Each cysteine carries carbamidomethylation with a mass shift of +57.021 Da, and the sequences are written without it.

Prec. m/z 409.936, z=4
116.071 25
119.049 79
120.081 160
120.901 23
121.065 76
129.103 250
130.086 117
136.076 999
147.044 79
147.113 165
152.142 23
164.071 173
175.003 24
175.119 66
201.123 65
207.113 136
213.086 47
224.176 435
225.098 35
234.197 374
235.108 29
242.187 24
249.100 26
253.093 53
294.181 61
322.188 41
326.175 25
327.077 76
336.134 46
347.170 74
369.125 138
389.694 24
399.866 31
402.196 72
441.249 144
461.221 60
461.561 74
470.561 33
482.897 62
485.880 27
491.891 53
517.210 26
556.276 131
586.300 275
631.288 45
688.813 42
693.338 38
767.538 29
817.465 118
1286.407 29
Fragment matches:
y1 +K: 147.11
y2 +F: 294.18
y3 +F: 441.25
y4 +D: 556.28
y5 +H: 693.34
y5^2: 347.17
y1-H2O: 129.10
y1-NH3: 130.09
y6-H2O^2: 402.20
a1: 164.07
int(PD): 213.09
int(DH-CO): 225.10
int(DH): 253.09
immonium F: 120.08
immonium Y: 136.08
Top candidate: [Formyl]-YPDHM[Oxidation]KQHDFFK - moderate; or YPDHM[Oxidation]K[Formyl]QHDFFK - very weak
Same sequence; the site is what is uncertain.
Protein: Green fluorescent protein (GFP, P42212) | Species: Aequorea victoria | Measured neutral mass: 1635.715 Da

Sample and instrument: Source organism: Flavobacterium johnsoniae. The study asks which PorP/SprF-like shuttle proteins recognize Type B C-terminal domains (CTDs) of type IX secretion substrates in Flavobacterium johnsoniae. Strains producing sfGFP fused to various CTDs, or periplasmic sfGFP as a control, were cross-linked and anti-GFP pull-downs were analysed by label-free quantitative proteomics, with three biological replicates each injected three times. The sample: strain: CJ1827 (streptomycin-resistant derivative of ATCC 17061); material: cell lysate; medium: Casitone Yeast Extract (CYE); extract: anti-GFP co-immunoprecipitation after DSSO cross-linking. Digestion enzyme: trypsin. Source instrument: Q Exactive Plus. Charge deconvolution was applied to those fragments whose charge was readable.